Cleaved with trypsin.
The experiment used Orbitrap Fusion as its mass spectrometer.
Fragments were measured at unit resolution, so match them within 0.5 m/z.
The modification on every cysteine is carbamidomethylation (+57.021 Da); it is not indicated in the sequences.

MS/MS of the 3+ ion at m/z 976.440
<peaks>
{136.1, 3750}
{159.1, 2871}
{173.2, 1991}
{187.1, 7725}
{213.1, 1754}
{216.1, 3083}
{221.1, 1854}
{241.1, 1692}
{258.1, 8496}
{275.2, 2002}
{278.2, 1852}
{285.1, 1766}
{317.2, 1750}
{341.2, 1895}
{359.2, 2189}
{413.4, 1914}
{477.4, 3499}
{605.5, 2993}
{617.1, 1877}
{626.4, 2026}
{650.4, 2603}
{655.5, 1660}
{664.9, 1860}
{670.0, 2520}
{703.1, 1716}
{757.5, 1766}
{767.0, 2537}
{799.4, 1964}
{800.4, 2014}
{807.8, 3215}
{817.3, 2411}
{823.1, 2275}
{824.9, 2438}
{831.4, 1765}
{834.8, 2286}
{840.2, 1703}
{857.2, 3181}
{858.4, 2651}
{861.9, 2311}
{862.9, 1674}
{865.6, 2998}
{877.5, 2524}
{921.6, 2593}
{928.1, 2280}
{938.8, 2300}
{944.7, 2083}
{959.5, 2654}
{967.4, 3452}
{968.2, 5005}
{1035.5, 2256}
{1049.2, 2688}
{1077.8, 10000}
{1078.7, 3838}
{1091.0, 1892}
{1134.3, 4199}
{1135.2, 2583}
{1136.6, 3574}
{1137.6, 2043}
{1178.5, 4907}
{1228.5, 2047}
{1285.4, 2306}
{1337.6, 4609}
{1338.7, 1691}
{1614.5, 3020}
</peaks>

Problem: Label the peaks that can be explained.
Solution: {"y2": 275.2, "y4": 477.4, "y5": 605.5, "y9": 1035.5, "y10": 1136.6, "y12": 1337.6, "y14": 1614.5, "y14 2+": 807.8, "y17 2+": 967.4, "y18 2+": 1049.2, "y19 2+": 1077.8, "y20 2+": 1134.3, "y22 2+": 1228.5, "y23 2+": 1285.4, "b2": 187.1, "b3": 258.1, "b4": 359.2, "b9": 831.4, "b4-H2O": 341.2, "b8-NH3": 757.5, "a2": 159.1, "y23 3+ or y15 2+": 857.2, "imm(Y)": 136.1, "y10 isotope": 1137.6, "y12 isotope": 1338.7}

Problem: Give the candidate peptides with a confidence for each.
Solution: DAATNTSLGYGYVNYSNTDDAEKAMQK (high)

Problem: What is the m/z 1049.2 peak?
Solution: The ion at m/z 1049.2 is y18 2+, corresponding to the last 18 residues (YGYVNYSNTDDAEKAMQK), charge 2+.

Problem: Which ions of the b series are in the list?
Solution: b2, b3, b4 and b9.